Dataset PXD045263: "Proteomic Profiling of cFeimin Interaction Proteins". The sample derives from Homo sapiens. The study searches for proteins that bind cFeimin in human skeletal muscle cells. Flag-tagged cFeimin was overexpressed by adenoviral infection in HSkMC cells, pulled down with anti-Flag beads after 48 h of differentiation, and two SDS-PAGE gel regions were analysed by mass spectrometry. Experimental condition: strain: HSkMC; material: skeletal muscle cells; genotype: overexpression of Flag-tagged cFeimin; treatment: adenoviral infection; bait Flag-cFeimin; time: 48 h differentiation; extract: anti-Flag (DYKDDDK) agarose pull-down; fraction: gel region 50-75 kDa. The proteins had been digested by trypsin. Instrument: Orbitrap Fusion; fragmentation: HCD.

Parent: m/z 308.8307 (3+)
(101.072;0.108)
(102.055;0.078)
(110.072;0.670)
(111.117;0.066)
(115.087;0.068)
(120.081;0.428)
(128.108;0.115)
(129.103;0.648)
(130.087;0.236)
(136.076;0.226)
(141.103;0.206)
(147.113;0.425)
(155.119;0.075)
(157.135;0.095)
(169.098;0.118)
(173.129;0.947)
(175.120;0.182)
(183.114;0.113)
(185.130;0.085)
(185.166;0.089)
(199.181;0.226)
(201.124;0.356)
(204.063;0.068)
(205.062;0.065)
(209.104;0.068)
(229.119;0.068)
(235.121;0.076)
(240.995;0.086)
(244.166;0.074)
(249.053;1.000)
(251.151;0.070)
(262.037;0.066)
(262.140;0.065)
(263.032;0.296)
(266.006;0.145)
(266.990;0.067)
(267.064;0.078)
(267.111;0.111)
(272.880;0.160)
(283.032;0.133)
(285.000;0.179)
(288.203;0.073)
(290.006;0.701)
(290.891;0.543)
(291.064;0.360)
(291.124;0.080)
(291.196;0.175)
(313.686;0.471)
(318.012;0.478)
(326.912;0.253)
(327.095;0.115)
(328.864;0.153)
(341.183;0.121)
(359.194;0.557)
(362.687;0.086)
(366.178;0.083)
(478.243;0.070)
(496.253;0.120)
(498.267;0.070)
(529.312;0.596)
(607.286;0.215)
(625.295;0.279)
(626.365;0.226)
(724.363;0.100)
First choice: VTVEHPDK
Reliability: near certain, 99%
Calculated mass: 923.4712 Da | Matched intensity: 36% | Cleavages seen: 6 of 7 | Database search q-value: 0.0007 | Protein: Maltose/maltodextrin-binding periplasmic protein (malE, P0AEX9) | Species: Escherichia coli
Fragment annotation: 102.055 (imm(E)); 110.072 (imm(H)); 129.103 (y1-H2O); 130.087 (y1-NH3); 147.113 (y1); 173.129 (a2); 183.114 (b2-H2O); 201.124 (b2); 209.104 (y5+++); 262.140 (y2); 341.183 (y3-H2O); 359.194 (y3); 362.687 (y6++); 366.178 (VEH internal); 478.243 (y4-H2O); 496.253 (y4); 607.286 (y5-H2O); 625.295 (y5); 724.363 (y6)